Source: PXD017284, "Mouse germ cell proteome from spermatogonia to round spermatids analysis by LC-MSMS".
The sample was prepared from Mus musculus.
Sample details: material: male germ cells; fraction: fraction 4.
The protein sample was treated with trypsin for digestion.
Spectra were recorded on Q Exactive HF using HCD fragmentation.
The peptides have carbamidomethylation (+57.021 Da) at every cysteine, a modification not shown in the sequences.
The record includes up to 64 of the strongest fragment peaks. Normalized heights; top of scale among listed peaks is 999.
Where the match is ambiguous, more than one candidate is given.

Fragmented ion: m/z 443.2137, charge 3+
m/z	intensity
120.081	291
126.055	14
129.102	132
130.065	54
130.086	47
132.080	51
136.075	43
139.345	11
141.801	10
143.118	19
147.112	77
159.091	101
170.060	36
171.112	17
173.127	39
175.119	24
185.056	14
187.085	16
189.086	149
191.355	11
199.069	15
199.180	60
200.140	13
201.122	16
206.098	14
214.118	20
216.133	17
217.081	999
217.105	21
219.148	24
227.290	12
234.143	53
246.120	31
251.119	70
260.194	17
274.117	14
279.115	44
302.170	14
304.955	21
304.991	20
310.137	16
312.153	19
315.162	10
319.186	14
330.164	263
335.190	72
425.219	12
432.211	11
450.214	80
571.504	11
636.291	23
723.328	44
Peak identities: 120.081 imm F, 129.102 y1-H2O, 130.086 y1-NH3, 147.112 y1, 159.091 imm W, 214.118 int. VGG, 216.133 y2-H2O, 234.143 y2, 251.119 a2, 279.115 b2, 310.137 y5-NH3(2+), 315.162 int. GGLS, 335.190 y3, 432.211 y4-H2O, 450.214 y4, 636.291 y5, 723.328 y6
Best match: MFVGGLSWDTSK (99%)
Molecular formula: C60H90N14O18S; Calculated monoisotopic mass: 1326.6278 Da; Mass error: -6.4 ppm; Share of listed intensity explained: 34%; Bonds covered: 7 of 11; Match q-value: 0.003; From protein: Heterogeneous nuclear ribonucleoprotein A/B (Hnrnpab, Q99020); Location: 77-88; Taxon: Mus musculus; Precursor neutral mass: 1326.619 Da; Stretches of unproven order: M1-F2, V3-L6